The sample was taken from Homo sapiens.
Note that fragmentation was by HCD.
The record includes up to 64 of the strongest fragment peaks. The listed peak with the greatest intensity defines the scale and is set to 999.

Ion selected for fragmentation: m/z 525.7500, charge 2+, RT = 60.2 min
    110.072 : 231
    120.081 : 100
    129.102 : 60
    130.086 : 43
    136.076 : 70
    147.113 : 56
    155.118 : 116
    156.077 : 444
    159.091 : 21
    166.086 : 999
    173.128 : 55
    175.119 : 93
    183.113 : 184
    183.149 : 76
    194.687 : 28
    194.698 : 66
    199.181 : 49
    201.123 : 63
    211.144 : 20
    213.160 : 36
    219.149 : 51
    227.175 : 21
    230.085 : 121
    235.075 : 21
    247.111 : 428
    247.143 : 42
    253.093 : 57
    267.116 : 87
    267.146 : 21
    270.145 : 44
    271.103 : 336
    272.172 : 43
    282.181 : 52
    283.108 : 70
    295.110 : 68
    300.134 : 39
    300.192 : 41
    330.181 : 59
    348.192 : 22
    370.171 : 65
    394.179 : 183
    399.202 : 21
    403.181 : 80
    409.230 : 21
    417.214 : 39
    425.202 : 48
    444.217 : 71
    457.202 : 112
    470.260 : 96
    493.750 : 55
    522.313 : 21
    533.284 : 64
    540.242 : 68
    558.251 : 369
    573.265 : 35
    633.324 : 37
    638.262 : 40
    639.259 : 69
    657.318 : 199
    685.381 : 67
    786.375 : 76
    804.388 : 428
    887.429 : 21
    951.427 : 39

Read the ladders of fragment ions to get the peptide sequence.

Taking the precursor at m/z 525.7500 with its charge of 2+, we get a neutral mass of 1049.485 Da.

y series, C-terminal residue first, counted from water plus a proton (19.018):
y1 156.077: +137.059 = H
y2 271.103: +115.026 = D
y3 370.171: +99.068 = V
y4 457.202: +87.031 = S
y5 558.251: +101.049 = T
y6 657.318: +99.067 = V
y7 804.388: +147.070 = F
y8 951.427: +147.039 = M(+15.99)
Interval from the last y ion to the full peptide (MH+): 99.07 = V

b series, read from the N-terminus, starting from a proton (1.007):
b2 247.111: +246.104 = maybe M(+15.99) + V; order not shown
b3 394.179: +147.068 = F

Peptide matched to the spectrum: VM[Oxidation]FVTSVDH, computed mass 1049.485 Da.

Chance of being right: 0.99
Peaks accounted for: 156.077 y(1) | 271.103 y(2) | 370.171 y(3) | 457.202 y(4) | 558.251 y(5) | 657.318 y(6) | 804.388 y(7) | 951.427 y(8) | 247.111 b(2) | 394.179 b(3) | 253.093 y(2)-H2O | 540.242 y(5)-H2O | 786.375 y(7)-H2O | 887.429 y(8)-CH4SO | 183.113 b(2)-CH4SO | 330.181 b(3)-CH4SO | 493.750 parent-CH4SO 2+ | 173.128 int(VT-CO) | 201.123 int(VT) | 219.149 int(FV-CO) | 247.143 int(FV) | 267.116 int(M[Oxidation]F-CO) | 295.110 int(M[Oxidation]F) | 348.192 int(FVT) | 403.181 int(TSVD) | 110.072 H immonium | 120.081 F immonium